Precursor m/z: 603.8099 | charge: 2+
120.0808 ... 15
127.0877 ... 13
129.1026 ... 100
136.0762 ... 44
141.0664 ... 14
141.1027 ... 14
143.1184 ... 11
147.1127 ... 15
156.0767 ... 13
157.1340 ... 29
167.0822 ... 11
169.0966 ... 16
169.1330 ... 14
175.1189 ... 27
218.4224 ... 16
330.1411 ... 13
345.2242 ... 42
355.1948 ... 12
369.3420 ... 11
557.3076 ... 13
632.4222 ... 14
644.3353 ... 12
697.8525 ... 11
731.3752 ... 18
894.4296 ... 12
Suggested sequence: AIQYSSPDGIR, 99%
Modified residues: none; Theoretical neutral mass: 1205.6041 Da; Error: +1.0 ppm; Share of listed intensity explained: 39%; Precursor neutral mass: 1205.605 Da; Termini: one end was not made by the enzyme; Order not fixed by the main ion series: A1-Q3, P7-D8, G9-I10
Matched peaks: y1 (175.1189); y3 (345.2242); y5 (557.3076); y6 (644.3353); y7 (731.3752); y8 (894.4296); a2 (157.1340); Imm-Y (136.0762)

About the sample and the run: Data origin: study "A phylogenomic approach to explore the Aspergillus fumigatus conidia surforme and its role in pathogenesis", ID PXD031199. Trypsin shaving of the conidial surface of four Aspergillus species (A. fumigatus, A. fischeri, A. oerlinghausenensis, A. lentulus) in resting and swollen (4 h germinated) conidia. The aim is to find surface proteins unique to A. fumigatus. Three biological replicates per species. Recorded for this sample: material: conidial surface peptides (trypsin shaving); medium: potato dextrose agar. For digestion, trypsin was used. Note that the instrument was Q Exactive HF.